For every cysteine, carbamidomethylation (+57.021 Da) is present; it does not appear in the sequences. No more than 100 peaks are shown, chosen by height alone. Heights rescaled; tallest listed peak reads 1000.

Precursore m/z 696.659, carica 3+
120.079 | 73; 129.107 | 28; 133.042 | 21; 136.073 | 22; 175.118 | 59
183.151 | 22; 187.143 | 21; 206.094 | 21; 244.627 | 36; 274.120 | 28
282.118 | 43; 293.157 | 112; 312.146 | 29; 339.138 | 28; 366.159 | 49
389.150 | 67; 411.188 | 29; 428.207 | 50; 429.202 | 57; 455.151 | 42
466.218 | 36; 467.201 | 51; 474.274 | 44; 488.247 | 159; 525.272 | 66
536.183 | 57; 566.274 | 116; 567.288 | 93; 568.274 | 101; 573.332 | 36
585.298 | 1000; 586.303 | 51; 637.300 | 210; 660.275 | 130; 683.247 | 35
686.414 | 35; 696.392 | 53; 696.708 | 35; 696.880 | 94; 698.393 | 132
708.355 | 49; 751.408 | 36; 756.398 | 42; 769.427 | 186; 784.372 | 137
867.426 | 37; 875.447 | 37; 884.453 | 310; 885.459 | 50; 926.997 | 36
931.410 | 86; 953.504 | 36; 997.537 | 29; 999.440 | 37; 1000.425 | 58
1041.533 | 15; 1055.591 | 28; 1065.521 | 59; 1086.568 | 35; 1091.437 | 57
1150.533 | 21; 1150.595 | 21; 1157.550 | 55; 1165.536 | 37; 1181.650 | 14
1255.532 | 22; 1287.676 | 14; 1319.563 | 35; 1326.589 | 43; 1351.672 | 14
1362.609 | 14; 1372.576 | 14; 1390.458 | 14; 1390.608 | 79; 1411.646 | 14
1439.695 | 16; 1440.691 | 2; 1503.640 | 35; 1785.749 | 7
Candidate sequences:
- SGHGQVAFM[Oxidation]CLDAIPPSER	secure
Formula: C88H138N26O29S2
Intensity explained: 72%
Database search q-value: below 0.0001
Order taken from the database: S1-H3, P16-E18
Peak annotations: 120.079 = F immonium, 133.042 = C(cam) immonium, 175.118 = y1, 244.627 = y4²⁺, 274.120 = internal CL, 282.118 = b3, 293.157 = y5²⁺, 339.138 = b4, 389.150 = internal CLD, 411.188 = internal PPSE, 467.201 = b5, 488.247 = y4, 536.183 = internal M[Oxidation]CLD, 566.274 = b6, 567.288 = y5-H2O, 568.274 = y5-NH3, 585.298 = y5, 586.303 = y5 M+1, 637.300 = b7, 660.275 = b12²⁺, 698.393 = y6, 751.408 = y7-H2O, 769.427 = y7, 784.372 = b8, 867.426 = y8-NH3, 884.453 = y8, 885.459 = y8 M+1, 931.410 = b9, 997.537 = y9, 1091.437 = b10, 1157.550 = y10, 1319.563 = b12, 1326.589 = b13-CH4SO, 1372.576 = b13-H2O, 1390.608 = b13

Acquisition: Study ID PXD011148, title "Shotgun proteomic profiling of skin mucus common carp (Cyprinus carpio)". Biological source: Cyprinus carpio. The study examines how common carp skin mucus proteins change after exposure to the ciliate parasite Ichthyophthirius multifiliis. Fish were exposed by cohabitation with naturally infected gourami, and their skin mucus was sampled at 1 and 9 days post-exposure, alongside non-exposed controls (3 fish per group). Digestion was done with trypsin. The peptides were measured on TripleTOF 5600.